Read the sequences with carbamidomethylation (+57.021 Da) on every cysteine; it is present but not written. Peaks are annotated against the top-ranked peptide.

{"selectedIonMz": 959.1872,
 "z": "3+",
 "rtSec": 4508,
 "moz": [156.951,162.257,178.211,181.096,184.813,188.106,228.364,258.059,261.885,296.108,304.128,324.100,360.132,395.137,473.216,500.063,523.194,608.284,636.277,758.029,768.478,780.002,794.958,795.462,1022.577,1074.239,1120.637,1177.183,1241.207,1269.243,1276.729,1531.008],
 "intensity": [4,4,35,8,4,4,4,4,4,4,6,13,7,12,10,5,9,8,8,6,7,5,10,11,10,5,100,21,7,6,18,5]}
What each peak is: {"1120.64": "y(21)^2+", "1177.18": "y(22)^2+", "1276.73": "y(24)^2+", "324.10": "b(2)", "395.14": "b(3)", "795.46": "y(14)^2+ isotope", "794.96": "y(14)^2+", "1022.58": "y(19)^2+", "473.22": "CAQL internal", "523.19": "b(4)", "636.28": "b(5)", "608.28": "a(5)", "1241.21": "y(23)^2+", "360.13": "CAQ internal", "768.48": "y(6)", "296.11": "a(2)"}
Putative peptide: YCAQLPVAVIGDILGVPEPDRPNILR
Assignment confidence: 0.90
Next best: none
Modifications: only the fixed ones
Calculated mass: 2874.5426 Da
Bond coverage: 7 of 25
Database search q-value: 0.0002
Residues whose order the peaks leave open: Y1-C2, P6-V7, A8-D12, I13-D20, R21-R26

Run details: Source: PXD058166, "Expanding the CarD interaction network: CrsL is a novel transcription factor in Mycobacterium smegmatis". The sample was obtained from Mycolicibacterium smegmatis. The sample: material: cells; genotype: CarD-FLAG; treatment: anhydrotetracycline induction; dose: 1 ng/mL anhydrotetracycline; time: stationary phase (24 h); medium: Middlebrook 7H9 with 0.2% glycerol and 0.05% Tween 80; extract: anti-FLAG immunoprecipitation eluate. Proteolysis was carried out with trypsin. The peptide ions were fragmented by HCD; the mass spectrometer was Orbitrap Fusion Lumos.